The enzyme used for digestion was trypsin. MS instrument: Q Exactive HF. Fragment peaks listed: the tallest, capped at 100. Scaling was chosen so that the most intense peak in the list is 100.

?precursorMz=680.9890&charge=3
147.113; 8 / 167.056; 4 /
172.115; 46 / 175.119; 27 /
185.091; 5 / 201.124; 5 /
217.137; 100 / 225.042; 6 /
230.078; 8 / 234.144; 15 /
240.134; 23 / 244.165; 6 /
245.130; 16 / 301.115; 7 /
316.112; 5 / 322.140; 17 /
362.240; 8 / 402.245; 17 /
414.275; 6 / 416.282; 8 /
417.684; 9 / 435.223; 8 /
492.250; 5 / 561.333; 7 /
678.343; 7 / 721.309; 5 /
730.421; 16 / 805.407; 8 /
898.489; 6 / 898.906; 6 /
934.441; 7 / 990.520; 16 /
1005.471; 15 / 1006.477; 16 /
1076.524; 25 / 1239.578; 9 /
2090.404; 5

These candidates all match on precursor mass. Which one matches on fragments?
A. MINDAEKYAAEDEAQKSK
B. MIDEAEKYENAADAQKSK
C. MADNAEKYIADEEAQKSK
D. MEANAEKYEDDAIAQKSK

Answer: A, MINDAEKYAAEDEAQKSK. The counts of b and y ions that match are 11 for A, 6 for B, 7 for C and 4 for D.

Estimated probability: 0.99
Annotation:
- 147.113: y1 +K
- 234.144: y2 +S
- 362.240: y3 +K
- 561.333: y5 +AQ
- 805.407: y7 +DE
- 934.441: y8 +E
- 1005.471: y9 +A
- 1076.524: y10 +A
- 1239.578: y11 +Y
- 898.906: y16²⁺
- 245.130: b2 +MI
- 217.137: a2
- 230.078: int. ND
- 301.115: int. NDA
- 316.112: int. DAE
- 1006.477: y9+i